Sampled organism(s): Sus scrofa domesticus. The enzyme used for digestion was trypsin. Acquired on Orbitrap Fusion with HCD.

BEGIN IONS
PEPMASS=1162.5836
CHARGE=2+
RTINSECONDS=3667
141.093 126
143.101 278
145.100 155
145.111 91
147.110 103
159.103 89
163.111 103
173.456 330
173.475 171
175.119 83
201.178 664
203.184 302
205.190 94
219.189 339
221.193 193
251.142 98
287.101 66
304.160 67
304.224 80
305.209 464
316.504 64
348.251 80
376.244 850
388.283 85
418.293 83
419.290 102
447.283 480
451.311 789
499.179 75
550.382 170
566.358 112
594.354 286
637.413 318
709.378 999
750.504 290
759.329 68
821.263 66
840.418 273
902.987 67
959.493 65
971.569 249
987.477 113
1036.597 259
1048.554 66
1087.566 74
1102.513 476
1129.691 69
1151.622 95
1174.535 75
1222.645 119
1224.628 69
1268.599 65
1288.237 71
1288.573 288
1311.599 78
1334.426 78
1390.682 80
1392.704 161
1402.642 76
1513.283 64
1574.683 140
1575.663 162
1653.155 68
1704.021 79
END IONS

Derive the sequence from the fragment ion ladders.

Precursor record: m/z 1162.5836 | charge 2+ | neutral mass 2323.153 Da.

y series, reading in from the C-terminus, initial value water plus a proton (19.018):
y1 451.311: +432.293 = K(+304.21)
y2 550.382: +99.071 = V
y3 637.413: +87.031 = S
y4 750.504: +113.091 = L/I
y ion 1036.597: +286.093 = an open gap
y ion 1151.622: +115.025 = D
y ion 1222.645: +71.023 = A
Mass difference, last y ion to MH+: 1101.51 = an open gap

b fragments, read from the N-terminus, starting with one proton (1.007):
b1 376.244: +375.237 = A with the terminal +304.21
b2 447.283: +71.039 = A
b3 594.354: +147.071 = F
b4 709.378: +115.024 = D
b5 840.418: +131.040 = M
b6 987.477: +147.059 = F
b7 1102.513: +115.036 = D
b ion 1288.573: +186.060 = maybe W, or A + D, or E + G; order not shown
b ion 1574.683: +286.110 = an open gap

So far the sequence reads [iTRAQ8plex]-AAFDMFDAD{286.110}LSVK[iTRAQ8plex], with masses in place of the unread parts. L stands for leucine or isoleucine, which have the same mass.

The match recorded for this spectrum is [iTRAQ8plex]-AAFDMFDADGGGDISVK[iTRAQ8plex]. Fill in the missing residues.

GGGD accounts for the 286.110 gap (calc. 286.091).
The peptide's calculated mass is 2323.162 Da.

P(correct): 99%
Fragment annotation:
intact tag	305.209
a1	348.251
b1	376.244
a2	419.290
b2	447.283
y1	451.311
y2	550.382
a3	566.358
b3	594.354
y3	637.413
b4	709.378
y4	750.504
b5	840.418
a6	959.493
b6	987.477
y8	1036.597
b7	1102.513
y9	1151.622
y10	1222.645
b9	1288.573
b11	1402.642
b13	1574.683